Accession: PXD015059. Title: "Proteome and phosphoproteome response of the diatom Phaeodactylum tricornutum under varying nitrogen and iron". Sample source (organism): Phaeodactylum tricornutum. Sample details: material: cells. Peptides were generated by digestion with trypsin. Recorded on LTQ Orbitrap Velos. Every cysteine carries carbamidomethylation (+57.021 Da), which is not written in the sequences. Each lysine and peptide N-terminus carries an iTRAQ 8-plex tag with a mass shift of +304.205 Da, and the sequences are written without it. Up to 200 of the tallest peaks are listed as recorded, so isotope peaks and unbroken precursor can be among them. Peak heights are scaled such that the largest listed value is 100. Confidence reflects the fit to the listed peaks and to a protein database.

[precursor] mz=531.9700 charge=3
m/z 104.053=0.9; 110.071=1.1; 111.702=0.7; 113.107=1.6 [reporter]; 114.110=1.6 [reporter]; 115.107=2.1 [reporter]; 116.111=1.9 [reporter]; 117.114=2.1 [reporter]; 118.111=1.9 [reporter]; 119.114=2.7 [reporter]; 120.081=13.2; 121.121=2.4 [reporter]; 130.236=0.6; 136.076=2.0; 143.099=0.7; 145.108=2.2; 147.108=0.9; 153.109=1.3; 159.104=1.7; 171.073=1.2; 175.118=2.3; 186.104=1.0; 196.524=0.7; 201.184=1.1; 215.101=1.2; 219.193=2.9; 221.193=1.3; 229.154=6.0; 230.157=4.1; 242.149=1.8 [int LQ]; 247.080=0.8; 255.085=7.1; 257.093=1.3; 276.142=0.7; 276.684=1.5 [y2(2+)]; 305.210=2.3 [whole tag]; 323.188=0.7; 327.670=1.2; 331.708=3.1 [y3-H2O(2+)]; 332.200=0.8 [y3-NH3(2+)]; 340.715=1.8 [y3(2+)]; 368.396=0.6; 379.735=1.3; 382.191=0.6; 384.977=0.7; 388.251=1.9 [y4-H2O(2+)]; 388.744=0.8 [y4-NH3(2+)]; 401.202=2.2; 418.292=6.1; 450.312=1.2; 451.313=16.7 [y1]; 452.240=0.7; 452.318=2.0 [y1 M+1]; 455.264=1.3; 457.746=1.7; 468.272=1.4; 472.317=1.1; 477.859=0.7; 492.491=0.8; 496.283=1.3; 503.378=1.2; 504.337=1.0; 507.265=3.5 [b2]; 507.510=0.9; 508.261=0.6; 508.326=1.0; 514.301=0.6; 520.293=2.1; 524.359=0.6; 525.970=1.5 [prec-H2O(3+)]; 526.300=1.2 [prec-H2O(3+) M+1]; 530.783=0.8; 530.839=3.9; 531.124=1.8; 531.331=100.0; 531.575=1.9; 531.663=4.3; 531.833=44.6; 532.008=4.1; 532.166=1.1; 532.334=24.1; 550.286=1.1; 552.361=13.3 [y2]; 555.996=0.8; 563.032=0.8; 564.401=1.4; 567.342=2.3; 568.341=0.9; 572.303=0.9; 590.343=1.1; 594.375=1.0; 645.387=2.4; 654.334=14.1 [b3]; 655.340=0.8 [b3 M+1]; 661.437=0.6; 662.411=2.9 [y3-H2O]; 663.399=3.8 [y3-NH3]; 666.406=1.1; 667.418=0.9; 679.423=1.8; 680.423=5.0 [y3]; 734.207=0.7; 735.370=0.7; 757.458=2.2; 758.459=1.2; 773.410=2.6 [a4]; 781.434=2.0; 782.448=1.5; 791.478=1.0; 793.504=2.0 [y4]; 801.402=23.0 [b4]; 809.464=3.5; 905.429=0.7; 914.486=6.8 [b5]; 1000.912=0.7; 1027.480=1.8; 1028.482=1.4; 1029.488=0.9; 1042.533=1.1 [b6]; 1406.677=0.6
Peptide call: SDFFLQTK (prob. 99%)
Chemical formula: C60[13C]14H116N16[15N]2O20
Calculated monoisotopic mass: 1592.9024 Da
Matched intensity: 30%
Bond coverage: 6 of 7
Protein: NADP-dependent oxidoreductase domain-containing protein (PHATRDRAFT_42736, B7FPC8)
Position in protein: 134-141
Observed mass: 1592.888 Da